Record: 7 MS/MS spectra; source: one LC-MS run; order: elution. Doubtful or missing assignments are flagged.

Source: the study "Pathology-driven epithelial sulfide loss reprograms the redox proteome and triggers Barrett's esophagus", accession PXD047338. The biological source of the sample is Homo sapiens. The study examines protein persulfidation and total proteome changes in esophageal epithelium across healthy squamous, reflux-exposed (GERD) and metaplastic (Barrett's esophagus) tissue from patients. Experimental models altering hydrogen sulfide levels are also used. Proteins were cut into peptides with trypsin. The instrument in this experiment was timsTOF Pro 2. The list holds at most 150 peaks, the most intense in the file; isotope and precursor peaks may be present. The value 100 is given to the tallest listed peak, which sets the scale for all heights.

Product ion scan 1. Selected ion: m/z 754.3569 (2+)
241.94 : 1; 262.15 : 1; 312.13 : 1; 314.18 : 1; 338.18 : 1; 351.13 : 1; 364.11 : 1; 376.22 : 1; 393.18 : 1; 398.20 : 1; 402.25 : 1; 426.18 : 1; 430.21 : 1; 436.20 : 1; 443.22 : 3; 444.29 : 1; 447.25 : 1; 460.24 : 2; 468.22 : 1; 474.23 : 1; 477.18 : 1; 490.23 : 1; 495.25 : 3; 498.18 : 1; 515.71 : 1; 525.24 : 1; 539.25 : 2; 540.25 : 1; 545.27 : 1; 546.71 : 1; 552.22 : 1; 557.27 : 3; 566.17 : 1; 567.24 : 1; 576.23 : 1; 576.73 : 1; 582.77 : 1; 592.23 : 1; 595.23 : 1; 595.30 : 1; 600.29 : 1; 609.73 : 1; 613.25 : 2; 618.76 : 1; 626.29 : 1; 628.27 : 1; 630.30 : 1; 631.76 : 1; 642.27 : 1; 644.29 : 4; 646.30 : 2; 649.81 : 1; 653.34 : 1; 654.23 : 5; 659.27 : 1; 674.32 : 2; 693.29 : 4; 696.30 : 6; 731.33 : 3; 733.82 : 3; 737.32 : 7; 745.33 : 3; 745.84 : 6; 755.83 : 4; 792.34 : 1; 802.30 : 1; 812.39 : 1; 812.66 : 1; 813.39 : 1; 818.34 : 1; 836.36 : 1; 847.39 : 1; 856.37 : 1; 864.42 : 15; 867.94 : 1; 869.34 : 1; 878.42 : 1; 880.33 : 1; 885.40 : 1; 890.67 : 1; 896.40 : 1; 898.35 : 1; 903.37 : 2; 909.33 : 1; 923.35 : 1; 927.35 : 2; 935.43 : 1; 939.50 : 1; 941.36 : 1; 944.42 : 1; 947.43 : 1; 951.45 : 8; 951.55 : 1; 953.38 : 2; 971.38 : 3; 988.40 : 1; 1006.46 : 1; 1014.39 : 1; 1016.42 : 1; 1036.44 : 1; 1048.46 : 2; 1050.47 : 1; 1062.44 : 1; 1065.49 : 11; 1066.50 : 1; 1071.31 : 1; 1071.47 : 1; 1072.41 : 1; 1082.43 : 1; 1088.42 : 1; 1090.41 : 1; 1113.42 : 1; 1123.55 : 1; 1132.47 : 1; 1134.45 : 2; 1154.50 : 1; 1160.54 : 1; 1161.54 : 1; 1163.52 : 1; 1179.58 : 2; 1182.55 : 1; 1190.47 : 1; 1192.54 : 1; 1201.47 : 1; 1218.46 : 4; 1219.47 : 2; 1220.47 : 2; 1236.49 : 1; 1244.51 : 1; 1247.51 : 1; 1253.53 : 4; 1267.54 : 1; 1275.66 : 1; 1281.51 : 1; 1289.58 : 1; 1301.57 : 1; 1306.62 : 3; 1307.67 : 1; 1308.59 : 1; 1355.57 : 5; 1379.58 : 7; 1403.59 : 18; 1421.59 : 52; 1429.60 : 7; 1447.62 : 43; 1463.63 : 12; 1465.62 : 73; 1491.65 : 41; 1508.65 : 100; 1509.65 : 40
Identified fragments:
312.13  b3-18
338.18  y2
443.22  b4
539.25  b5-18
540.25  b5-18 13C
557.27  b5
626.29  b6-18
644.29  b6
745.84  parent-17^2+
812.39  b8
813.39  b8 13C
847.39  y7-17
864.42  y7
896.40  b9-17
951.45  y8
1048.46  y9-17
1065.49  y9
1066.50  y9 13C
1289.58  y11-17
1306.62  y11
Hits: {"NSQLNSPATQEYR": "likely, 75%", "something else": "long shot, 25%"}
Observed mass: 1506.699 Da

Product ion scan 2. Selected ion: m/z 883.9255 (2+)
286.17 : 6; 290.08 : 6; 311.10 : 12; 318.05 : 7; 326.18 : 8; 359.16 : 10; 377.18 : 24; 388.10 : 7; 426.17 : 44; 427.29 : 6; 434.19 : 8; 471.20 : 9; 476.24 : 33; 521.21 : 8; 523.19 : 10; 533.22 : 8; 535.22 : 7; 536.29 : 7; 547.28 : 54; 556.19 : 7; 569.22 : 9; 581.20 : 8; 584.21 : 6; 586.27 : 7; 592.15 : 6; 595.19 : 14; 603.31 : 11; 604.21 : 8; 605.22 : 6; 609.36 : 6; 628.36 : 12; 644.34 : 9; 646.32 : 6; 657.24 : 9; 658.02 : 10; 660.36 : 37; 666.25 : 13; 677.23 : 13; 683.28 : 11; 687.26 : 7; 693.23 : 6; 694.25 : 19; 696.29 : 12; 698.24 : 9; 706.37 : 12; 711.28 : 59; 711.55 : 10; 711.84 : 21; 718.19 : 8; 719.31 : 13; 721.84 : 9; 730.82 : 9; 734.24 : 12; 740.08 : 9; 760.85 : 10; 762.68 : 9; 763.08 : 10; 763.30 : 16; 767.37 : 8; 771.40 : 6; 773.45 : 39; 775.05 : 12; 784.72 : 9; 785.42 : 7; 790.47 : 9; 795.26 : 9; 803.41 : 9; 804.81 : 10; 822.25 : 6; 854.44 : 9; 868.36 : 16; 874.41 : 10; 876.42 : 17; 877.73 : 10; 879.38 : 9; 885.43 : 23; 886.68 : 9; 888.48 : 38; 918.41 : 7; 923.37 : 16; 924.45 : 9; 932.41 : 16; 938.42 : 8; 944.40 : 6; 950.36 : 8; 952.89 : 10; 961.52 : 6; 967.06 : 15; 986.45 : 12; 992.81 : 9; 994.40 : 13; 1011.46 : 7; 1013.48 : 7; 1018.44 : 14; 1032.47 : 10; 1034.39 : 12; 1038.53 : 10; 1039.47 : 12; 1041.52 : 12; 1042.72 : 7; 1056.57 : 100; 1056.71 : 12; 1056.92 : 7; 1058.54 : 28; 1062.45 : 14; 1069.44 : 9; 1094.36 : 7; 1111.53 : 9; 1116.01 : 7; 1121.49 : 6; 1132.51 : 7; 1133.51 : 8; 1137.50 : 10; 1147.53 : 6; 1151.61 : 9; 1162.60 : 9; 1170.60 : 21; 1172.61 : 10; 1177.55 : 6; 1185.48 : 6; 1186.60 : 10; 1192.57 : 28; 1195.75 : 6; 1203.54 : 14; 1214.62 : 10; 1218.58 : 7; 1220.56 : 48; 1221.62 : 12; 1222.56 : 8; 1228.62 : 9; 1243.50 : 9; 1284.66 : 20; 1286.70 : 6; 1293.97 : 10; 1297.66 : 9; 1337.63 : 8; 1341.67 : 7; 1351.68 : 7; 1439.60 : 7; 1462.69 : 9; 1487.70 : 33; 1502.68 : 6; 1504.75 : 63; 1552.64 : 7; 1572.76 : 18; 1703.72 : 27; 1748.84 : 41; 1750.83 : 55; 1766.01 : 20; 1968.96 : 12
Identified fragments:
359.16  y3-18
377.18  y3
426.17  b3
476.24  y4
547.28  y5
660.36  y6
683.28  a6
694.25  b6-17
711.28  b6
773.45  y7
879.38  b8
888.48  y8
994.40  b9
1056.57  y10
1170.60  y11
1192.57  a11
1203.54  b11-17
1220.56  b11
1284.66  y12
1341.67  y13
1487.70  b14-18
Hits: {"YVM[Dioxidation]GNNPADLLAVDSR": "very likely, 85%", "something else": "long shot, 15%"}
Calculated monoisotopic mass: 1765.8305 Da
Observed mass: 1765.836 Da

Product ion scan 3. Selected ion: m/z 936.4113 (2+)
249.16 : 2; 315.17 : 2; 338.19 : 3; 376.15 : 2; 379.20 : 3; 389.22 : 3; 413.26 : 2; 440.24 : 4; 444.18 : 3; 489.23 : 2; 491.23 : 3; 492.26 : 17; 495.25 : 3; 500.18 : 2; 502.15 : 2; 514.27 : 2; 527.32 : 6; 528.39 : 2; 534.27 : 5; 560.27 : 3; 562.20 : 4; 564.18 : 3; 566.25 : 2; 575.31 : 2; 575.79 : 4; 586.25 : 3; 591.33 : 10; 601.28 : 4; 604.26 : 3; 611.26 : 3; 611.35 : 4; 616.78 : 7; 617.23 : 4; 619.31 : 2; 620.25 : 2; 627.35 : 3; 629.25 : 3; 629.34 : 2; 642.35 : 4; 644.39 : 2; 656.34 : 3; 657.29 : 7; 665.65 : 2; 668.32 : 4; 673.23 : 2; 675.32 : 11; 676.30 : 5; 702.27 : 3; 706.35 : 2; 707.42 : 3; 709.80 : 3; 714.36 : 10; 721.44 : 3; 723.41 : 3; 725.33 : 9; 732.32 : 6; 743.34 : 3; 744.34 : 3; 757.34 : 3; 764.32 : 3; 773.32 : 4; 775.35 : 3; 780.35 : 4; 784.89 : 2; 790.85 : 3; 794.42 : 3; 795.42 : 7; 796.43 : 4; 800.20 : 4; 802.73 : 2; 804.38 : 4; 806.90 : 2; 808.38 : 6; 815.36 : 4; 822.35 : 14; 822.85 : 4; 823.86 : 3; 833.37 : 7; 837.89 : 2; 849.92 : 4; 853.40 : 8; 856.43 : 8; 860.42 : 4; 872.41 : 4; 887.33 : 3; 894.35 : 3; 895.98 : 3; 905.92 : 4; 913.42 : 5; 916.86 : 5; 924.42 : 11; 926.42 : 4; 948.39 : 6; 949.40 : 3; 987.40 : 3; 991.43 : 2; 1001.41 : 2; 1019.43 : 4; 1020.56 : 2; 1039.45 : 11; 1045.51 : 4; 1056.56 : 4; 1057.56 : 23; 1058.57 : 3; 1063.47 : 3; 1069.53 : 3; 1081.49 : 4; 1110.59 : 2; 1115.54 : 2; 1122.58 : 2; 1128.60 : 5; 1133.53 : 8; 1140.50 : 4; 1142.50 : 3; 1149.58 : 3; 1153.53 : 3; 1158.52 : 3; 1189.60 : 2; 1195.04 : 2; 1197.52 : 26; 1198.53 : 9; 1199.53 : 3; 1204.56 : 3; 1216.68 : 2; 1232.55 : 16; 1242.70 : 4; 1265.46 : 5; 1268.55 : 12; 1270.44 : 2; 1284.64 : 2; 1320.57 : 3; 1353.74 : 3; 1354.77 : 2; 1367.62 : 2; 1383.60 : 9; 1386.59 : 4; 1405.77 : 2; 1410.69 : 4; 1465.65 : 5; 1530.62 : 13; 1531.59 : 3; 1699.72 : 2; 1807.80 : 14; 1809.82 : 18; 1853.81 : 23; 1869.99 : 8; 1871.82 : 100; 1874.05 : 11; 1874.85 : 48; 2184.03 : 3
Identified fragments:
376.15  int(DLM[Oxidation])
489.23  b4
586.25  b5-18
604.26  b5
657.29  b6-18
668.32  b7-64
732.32  b7
815.36  b8-18
822.35  y15^2+
822.85  y15^2+ 13C
833.37  b8
853.40  y7
924.42  y8
948.39  b9
949.40  b9 13C
1001.41  b10-18
1019.43  b10
1039.45  y9
1140.50  y10
1197.52  y11
1198.53  y11 13C
1199.53  y11 13C2
1268.55  y12
1383.60  y13
1530.62  y14
1871.82  parent
Hits: {"LDLM[Oxidation]DAGTDAM[Dioxidation]DVLMGR": "toss-up, 50%", "LDLM[Oxidation]DAGTDAMDVLM[Dioxidation]GR": "toss-up, 40%"}
The fragments leave the site open.
Observed mass: 1870.808 Da

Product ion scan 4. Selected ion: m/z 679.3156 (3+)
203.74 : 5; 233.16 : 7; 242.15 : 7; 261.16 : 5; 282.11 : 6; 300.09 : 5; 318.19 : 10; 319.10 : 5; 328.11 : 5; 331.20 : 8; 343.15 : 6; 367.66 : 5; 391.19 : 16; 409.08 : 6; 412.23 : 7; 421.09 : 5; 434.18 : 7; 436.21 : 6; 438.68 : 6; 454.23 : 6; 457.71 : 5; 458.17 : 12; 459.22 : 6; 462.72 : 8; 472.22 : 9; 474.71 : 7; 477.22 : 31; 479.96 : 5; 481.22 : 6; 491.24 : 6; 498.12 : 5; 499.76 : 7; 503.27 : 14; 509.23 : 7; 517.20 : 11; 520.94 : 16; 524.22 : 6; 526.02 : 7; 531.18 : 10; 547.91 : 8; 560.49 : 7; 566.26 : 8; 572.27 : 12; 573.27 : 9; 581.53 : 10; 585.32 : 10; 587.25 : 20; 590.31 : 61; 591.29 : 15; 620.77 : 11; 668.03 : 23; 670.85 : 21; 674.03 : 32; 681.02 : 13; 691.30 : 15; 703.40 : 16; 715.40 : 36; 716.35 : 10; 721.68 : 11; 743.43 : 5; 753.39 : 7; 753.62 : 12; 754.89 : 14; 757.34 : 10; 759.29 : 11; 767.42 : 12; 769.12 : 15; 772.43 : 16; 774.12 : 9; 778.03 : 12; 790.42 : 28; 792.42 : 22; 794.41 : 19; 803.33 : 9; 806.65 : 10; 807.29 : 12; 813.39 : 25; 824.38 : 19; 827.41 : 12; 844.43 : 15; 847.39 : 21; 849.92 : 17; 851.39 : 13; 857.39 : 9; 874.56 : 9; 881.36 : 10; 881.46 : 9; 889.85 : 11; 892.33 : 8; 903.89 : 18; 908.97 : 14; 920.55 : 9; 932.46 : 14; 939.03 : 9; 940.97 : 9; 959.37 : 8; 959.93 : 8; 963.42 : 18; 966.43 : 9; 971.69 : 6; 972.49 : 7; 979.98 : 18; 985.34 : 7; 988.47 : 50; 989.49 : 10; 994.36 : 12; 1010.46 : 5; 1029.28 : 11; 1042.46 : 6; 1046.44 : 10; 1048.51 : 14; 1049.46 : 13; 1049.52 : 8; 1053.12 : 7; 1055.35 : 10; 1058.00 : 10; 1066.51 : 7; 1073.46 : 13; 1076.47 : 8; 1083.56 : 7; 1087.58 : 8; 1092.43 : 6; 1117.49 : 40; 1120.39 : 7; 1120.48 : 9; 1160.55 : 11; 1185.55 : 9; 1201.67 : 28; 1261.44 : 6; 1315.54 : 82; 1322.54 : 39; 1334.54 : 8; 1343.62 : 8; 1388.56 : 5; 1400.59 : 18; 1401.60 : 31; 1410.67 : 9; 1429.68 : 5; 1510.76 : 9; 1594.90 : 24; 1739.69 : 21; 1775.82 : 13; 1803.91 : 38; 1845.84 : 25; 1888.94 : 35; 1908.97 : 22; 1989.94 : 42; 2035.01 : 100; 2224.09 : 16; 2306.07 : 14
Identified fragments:
233.16  a2
261.16  b2
459.22  b4-18
477.22  y4
590.31  y5
703.40  y6
772.43  y7-18
790.42  y7
851.39  b7
1117.49  b9
1185.55  y10
1315.54  b11-18
1775.82  y15
Hits: {"FLESQM[Oxidation]VIEESILQSDK, carrying an aluminium ion in place of three protons (+23.958 Da) at an undetermined site": "toss-up, 40%", "something else": "toss-up, 60%"}
Observed mass: 2034.925 Da

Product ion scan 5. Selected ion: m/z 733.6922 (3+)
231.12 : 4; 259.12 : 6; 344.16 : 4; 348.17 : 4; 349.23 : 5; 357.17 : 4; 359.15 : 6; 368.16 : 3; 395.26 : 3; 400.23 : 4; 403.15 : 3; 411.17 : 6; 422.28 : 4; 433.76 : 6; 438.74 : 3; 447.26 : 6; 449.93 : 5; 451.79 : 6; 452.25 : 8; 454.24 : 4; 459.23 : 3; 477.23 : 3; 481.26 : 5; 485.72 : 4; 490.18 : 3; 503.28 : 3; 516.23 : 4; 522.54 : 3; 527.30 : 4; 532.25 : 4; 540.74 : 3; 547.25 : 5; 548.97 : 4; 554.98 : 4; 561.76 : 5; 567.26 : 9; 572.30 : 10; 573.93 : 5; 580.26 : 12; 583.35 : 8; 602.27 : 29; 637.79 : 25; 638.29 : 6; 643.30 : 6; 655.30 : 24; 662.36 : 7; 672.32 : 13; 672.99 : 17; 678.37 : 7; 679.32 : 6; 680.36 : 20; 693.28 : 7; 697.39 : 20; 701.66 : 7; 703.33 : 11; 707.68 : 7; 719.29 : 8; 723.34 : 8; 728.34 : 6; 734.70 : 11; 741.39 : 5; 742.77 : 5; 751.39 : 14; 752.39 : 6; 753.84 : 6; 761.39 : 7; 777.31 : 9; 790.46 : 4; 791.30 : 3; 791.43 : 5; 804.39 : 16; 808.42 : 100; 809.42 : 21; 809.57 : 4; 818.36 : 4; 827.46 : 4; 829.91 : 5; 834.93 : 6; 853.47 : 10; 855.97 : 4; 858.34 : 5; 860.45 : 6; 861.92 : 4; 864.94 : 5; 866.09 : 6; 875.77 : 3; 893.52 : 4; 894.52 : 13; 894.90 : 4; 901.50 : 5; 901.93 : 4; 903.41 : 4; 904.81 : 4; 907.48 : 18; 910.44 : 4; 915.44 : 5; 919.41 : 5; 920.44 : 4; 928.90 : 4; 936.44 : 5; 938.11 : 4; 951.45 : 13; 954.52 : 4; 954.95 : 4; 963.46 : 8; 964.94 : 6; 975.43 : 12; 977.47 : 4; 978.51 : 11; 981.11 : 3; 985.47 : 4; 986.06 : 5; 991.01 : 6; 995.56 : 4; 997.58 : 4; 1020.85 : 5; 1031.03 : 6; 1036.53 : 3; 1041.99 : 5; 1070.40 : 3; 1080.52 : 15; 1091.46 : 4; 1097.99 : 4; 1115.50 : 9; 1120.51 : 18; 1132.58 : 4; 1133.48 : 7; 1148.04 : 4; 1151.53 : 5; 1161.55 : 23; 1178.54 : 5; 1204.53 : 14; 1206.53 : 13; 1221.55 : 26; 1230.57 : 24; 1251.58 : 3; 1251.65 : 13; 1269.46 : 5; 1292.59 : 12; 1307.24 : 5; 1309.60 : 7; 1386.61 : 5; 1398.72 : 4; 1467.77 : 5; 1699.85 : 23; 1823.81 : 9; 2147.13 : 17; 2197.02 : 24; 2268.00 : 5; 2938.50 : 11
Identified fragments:
357.17  int(GAVE)
395.26  b4
452.25  y4
454.24  y9^2+
481.26  y10-17^2+
583.35  b6
662.36  y6-18
672.32  y20^3+
680.36  y6
751.39  y7
752.39  y7 13C
808.42  y8
809.42  y8 13C
907.48  y9
920.44  b9
978.51  y10
1120.51  b11
1132.58  y12-18
1221.55  b12
1292.59  b13
Hits: {"LAPITSDPTEATAVGAVEASFK and an aluminium ion in place of three protons (+23.958 Da), position not fixed by the fragments": "toss-up, 40%", "something else": "toss-up, 60%"}
Observed mass: 2198.055 Da

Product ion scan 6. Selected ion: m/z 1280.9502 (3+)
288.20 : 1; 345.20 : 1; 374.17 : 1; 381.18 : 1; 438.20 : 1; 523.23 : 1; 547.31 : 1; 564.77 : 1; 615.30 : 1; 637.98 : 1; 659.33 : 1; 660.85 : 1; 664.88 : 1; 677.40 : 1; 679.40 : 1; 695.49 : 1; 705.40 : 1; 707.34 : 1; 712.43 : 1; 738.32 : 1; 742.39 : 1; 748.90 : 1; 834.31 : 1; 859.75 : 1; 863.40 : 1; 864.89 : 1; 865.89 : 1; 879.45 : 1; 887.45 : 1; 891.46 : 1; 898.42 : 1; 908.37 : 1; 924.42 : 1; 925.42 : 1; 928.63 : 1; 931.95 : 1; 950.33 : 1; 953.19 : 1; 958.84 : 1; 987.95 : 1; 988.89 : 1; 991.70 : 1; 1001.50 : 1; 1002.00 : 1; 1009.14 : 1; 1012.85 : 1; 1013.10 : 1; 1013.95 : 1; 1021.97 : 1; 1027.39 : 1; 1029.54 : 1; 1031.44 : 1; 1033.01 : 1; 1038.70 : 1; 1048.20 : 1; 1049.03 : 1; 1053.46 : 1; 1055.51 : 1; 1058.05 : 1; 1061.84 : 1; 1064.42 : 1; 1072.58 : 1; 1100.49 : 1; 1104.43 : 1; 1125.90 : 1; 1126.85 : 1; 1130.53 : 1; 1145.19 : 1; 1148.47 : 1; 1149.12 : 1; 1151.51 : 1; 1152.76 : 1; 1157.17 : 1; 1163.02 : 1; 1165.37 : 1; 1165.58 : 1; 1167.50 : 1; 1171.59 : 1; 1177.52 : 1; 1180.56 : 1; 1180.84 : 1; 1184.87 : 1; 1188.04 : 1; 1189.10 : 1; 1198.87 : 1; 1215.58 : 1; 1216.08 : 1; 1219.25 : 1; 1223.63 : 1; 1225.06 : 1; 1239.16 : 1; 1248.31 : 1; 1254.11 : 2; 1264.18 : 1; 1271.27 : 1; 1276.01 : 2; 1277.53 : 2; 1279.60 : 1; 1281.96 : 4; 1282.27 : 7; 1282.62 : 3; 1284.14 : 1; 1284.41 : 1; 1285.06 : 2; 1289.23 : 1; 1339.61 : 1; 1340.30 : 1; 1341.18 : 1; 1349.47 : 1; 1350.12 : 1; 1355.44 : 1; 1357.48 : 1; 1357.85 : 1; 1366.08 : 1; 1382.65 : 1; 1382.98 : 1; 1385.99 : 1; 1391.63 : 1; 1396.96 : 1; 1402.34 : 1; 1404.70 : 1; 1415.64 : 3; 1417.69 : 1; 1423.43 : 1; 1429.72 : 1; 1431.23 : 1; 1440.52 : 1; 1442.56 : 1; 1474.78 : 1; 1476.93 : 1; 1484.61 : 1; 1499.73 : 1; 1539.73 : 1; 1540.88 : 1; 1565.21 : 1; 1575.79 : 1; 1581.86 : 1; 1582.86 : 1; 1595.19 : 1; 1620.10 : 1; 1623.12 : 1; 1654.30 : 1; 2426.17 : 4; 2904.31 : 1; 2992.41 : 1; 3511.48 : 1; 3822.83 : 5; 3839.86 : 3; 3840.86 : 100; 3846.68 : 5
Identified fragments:
288.20  y2
659.33  y13-98^2+
712.43  b7
864.89  y16^2+
1033.01  y20-98^2+
1053.46  y9
1130.53  y21^2+
1215.58  y23^2+
1216.08  y23^2+ 13C
1248.31  parent-98^3+
1404.70  y14-98
1415.64  y13
1565.21  y29^2+
1581.86  b15
1582.86  b15 13C
2426.17  b23
3840.86  parent
Hits: {"AKQVVSVVQDEEVGLPFEASPESPPPAS[Phospho]PDGVTEIR": "long shot, 30%", "something else": "likely, 70%"}
Observed mass: 3839.829 Da

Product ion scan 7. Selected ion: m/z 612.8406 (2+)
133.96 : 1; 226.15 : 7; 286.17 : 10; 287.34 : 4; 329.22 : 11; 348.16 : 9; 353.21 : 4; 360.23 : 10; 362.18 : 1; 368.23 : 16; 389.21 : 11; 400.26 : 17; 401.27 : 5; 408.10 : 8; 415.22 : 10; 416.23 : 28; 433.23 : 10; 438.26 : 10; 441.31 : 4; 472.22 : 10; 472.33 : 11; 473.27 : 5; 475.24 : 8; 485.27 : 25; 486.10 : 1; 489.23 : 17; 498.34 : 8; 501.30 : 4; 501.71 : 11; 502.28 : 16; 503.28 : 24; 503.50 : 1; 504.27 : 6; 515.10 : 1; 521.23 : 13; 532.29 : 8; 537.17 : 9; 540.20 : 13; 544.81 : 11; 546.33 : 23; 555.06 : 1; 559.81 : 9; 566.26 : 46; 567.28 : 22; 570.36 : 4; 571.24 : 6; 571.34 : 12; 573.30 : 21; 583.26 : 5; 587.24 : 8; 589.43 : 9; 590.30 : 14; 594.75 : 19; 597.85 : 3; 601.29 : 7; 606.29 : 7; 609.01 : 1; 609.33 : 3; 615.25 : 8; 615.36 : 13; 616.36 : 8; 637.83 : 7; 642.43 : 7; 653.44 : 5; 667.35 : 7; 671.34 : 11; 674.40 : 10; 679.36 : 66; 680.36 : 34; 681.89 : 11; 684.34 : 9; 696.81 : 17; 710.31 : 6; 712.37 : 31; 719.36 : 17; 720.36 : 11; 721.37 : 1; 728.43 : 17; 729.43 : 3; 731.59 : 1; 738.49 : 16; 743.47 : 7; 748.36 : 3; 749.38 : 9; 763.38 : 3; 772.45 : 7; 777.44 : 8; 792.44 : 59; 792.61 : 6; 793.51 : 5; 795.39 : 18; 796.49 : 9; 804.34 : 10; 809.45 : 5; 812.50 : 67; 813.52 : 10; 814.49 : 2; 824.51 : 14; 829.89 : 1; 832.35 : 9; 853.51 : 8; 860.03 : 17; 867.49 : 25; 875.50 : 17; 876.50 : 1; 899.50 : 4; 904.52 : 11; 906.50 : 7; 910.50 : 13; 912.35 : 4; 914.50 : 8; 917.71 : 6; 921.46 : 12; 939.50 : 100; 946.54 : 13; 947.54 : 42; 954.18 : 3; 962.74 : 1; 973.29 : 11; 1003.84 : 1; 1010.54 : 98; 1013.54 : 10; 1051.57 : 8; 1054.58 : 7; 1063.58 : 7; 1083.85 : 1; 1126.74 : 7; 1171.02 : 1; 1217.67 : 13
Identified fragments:
286.17  b3
415.22  b4-18
502.28  y4-64
546.33  b5
566.26  y4
615.36  y5-64
616.36  y5-64 13C
679.36  y5
680.36  y5 13C
792.44  y6
939.50  y7
1010.54  y8
Hits: {"TIAFLLPM[Oxidation]FR": "likely, 65%", "TIAFLLP[Oxidation]MFR": "long shot, 5%", "something else": "long shot, 30%"}
The fragments leave the site open.
Observed mass: 1223.667 Da